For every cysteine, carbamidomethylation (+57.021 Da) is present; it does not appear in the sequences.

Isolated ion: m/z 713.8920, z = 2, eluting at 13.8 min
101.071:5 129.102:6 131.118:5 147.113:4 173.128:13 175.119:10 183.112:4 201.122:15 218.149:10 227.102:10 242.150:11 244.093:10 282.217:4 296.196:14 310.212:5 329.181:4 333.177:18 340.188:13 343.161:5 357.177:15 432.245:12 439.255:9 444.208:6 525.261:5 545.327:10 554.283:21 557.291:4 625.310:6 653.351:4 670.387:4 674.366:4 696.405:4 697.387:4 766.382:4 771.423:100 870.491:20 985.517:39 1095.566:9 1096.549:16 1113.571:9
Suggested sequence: LSLQDVPELVDAK - 99%
Modifications: none; Formula: C63H107N15O22; Error: -1.4 ppm; Neutral mass: 1425.769 Da
Assigned peaks: imm Q 101.07; y1-18 129.10; y1 147.11; a2 173.13; b2-18 183.11; b2 201.12; y2 218.15; PE internal 227.10; LQ internal 242.15; QD internal 244.09; b3-18 296.20; SLQ internal 329.18; y3 333.18; PEL internal 340.19; QDV internal 343.16; LQD internal 357.18; y4 432.25; VPEL internal 439.26; SLQD internal 444.21; y5 545.33; PELVD internal 554.28; b5 557.29; y6 674.37; y7 771.42; y8 870.49; y9 985.52; y10-18 1095.57; y10-17 1096.55; y10 1113.57

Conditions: Proteolysis: trypsin. For these measurements the instrument was Orbitrap Fusion Lumos.